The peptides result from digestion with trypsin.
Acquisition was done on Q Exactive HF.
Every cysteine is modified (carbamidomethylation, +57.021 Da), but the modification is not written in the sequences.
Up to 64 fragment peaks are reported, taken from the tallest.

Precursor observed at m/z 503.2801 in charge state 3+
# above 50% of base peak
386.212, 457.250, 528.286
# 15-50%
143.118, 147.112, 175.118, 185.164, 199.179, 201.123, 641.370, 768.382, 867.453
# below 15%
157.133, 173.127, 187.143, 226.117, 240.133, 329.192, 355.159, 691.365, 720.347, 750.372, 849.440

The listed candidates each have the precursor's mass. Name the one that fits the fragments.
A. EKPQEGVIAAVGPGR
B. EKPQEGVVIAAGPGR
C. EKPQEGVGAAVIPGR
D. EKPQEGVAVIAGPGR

EKPQEGVVIAAGPGR, candidate B.

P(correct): 0.99
Identified fragments: {"y1": 175.118, "y3": 329.192, "y4": 386.212, "y5": 457.250, "y6": 528.286, "y7": 641.370, "b7": 768.382, "b8": 867.453, "b2-H2O": 240.133, "b7-H2O": 750.372, "b8-H2O": 849.440, "int PQ": 226.117, "int PQE": 355.159}